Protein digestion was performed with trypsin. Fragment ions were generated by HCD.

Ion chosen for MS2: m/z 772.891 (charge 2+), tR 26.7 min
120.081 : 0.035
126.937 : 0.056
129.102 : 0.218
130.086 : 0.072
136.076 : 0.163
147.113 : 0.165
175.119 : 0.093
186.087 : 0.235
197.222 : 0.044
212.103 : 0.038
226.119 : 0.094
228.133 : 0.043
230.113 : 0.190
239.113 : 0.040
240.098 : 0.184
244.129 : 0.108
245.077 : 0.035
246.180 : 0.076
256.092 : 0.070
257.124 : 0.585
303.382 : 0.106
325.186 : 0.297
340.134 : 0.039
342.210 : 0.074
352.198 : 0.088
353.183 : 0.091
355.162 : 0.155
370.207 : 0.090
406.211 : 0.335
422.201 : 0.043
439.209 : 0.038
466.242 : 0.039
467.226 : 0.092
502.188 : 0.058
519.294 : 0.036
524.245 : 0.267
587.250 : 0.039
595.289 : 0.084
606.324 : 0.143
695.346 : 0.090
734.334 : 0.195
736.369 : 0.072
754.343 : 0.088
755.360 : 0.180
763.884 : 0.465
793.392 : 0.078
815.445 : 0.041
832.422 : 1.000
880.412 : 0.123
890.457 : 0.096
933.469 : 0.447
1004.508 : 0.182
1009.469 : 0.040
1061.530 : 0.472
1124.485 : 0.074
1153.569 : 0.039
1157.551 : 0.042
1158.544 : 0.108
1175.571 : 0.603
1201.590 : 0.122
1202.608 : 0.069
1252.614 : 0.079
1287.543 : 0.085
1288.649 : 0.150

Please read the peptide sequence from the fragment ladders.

The precursor ion (m/z 772.891, charge 2+) has a neutral mass of 1543.767 Da.

From a start of water plus a proton (19.018), the y ions read from the C-terminal end:
y1 147.113: +128.095 = K
y2 246.180: +99.067 = V
y3 406.211: +160.031 = C(+57.02)
y4 519.294: +113.083 = L/I
y5 606.324: +87.030 = S
y7 832.422: +226.098 = a mass that would fit E + P
y8 933.469: +101.047 = T
y9 1004.508: +71.039 = A
y10 1061.530: +57.022 = G
y11 1175.571: +114.041 = N
y12 1288.649: +113.078 = L/I
Last y ion to whole peptide (MH+): 256.13 = a gap consistent with Q + Q

Reading the b ions from the N-terminus, with a proton (1.007) as the start:
b2 186.087: +185.080 = a mass that would fit A + N, or G + Q
b3 257.124: +71.037 = A
b4 370.207: +113.083 = L/I

Combined: [185.080 Da]ALNGAT[226.098 Da]SLC[+57.0215]VK. These steps give only the mass of each gap. L = Leu or Ile.

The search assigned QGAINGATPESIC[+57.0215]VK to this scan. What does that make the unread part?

The gap of 185.080 is QG, calculated 185.080.
The gap of 226.098 is PE, calculated 226.095.
Peptide mass: 1543.766 Da (calculated).

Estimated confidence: very strong
Assignments: 129.102 y1-H2O; 130.086 y1-NH3; 147.113 y1; 186.087 b2; 212.103 int. GAT-H2O; 228.133 int. IN; 230.113 int. GAT; 239.113 b3-H2O; 240.098 b3-NH3; 246.180 y2; 257.124 b3; 342.210 a4; 352.198 b4-H2O; 353.183 b4-NH3; 370.207 b4; 406.211 y3; 466.242 b5-H2O; 467.226 b5-NH3; 519.294 y4; 524.245 b6-NH3; 587.250 int. PESIC[+57.0215]; 595.289 b7-NH3; 606.324 y5; 695.346 b8-H2O; 763.884 parent-H2O^2; 832.422 y7; 933.469 y8; 1004.508 y9; 1061.530 y10; 1157.551 y11-H2O; 1158.544 y11-NH3; 1175.571 y11; 1288.649 y12